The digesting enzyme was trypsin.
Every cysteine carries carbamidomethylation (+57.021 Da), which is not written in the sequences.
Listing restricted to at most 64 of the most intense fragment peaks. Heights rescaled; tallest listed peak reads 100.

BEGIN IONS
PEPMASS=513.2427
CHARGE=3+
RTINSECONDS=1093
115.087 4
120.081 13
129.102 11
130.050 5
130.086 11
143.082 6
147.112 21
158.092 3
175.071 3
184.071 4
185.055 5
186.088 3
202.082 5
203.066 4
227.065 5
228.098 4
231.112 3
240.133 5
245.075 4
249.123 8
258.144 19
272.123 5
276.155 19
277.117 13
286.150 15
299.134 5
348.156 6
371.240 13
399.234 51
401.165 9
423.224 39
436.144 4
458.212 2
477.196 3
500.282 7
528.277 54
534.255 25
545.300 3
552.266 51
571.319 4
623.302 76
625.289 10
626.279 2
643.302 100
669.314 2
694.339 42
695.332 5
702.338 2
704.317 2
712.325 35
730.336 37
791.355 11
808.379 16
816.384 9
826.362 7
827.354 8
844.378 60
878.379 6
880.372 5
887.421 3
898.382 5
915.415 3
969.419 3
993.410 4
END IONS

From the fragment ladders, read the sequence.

A neutral mass of 1536.706 Da follows from the precursor at m/z 513.2427 with charge 3+.

y series, C-terminal end first, starting from the mass of water plus a proton (19.018):
y1 147.112: +128.094 = K
y2 276.155: +129.043 = E
y3 423.224: +147.069 = F
y4 552.266: +129.042 = E
y5 623.302: +71.036 = A
y6 694.339: +71.037 = A
y7 808.379: +114.040 = N
Step from the final y ion to the whole peptide (MH+): 729.33 = a gap of unknown composition

Start at 1.007 (a proton) and follow the b series from the N-terminus:
b2 286.150: +285.143 = a gap consistent with E + R, or V + W
b3 399.234: +113.084 = L/I
b4 528.277: +129.043 = E
b5 643.302: +115.025 = D
b6 730.336: +87.034 = S
b7 844.378: +114.042 = N
b8 915.415: +71.037 = A

From these steps alone: [285.143]LEDSNAAEFEK. L is written for L/I.

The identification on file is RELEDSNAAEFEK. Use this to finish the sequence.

- RE: calculated 285.144, observed 285.143
Peptide mass: 1536.706 Da (calculated).

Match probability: 99%
Assigned peaks:
| m/z | ion |
|---|---|
| 115.087 | internal AA-CO |
| 120.081 | immonium F |
| 129.102 | y1-H2O |
| 130.086 | y1-NH3 |
| 143.082 | internal AA |
| 147.112 | y1 |
| 158.092 | internal NA-CO |
| 175.071 | internal DS-CO |
| 184.071 | internal SN-H2O |
| 185.055 | internal DS-H2O |
| 186.088 | internal NA |
| 202.082 | internal SN |
| 203.066 | internal DS |
| 227.065 | internal ED-H2O |
| 245.075 | internal ED |
| 249.123 | internal EF-CO |
| 258.144 | y2-H2O |
| 272.123 | internal AAE |
| 276.155 | y2 |
| 277.117 | internal EF |
| 286.150 | b2 |
| 348.156 | internal AEF |
| 371.240 | a3 |
| 399.234 | b3 |
| 423.224 | y3 |
| 458.212 | b8^2+ |
| 477.196 | internal AEFE |
| 500.282 | a4 |
| 528.277 | b4 |
| 534.255 | y4-H2O |
| 552.266 | y4 |
| 623.302 | y5 |
| 625.289 | b5-H2O |
| 626.279 | b5-NH3 |
| 643.302 | b5 |
| 694.339 | y6 |
| 702.338 | a6 |
| 712.325 | b6-H2O |
| 730.336 | b6 |
| 791.355 | y7-NH3 |
| 808.379 | y7 |
| 816.384 | a7 |
| 826.362 | b7-H2O |
| 827.354 | b7-NH3 |
| 844.378 | b7 |
| 878.379 | y8-NH3 |
| 887.421 | a8 |
| 898.382 | b8-NH3 |
| 915.415 | b8 |
| 969.419 | b9-NH3 |
| 993.410 | y9-NH3 |